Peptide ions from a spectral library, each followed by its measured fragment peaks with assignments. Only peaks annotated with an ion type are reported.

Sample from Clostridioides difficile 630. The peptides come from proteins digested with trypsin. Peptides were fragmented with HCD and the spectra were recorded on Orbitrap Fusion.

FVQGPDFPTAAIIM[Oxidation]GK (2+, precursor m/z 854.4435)
(186.087, 17) [internal-QG]
(204.135, 21) [y2]
(213.087, 26) [internal-PD]
(219.149, 100) [a2]
(228.134, 10) [internal-VQ]
(247.144, 34) [b2]
(270.108, 27) [internal-GPD]
(287.170, 17) [y3-CH4SO]
(333.157, 9) [y3-H2O]
(341.182, 34) [internal-PTAA]
(351.169, 47) [y3]
(360.156, 15) [internal-PDF]
(375.201, 18) [b3]
(400.257, 25) [y4-CH4SO]
(454.266, 37) [internal-PTAAI]
(464.254, 48) [y4]
(513.339, 14) [y5-CH4SO]
(567.351, 13) [internal-PTAAII]
(577.339, 21) [y5]
(584.379, 14) [y6-CH4SO]
(648.376, 27) [y6]
(719.417, 14) [y7]
(820.464, 12) [y8]
(917.513, 92) [y9]
(1000.582, 15) [y10-CH4SO]
(1064.579, 14) [y10]
(1212.664, 16) [y12-CH4SO]
(1269.689, 21) [y13-CH4SO]
(1276.656, 14) [y12]
(1333.686, 16) [y13]
Confidence in the match: 0.99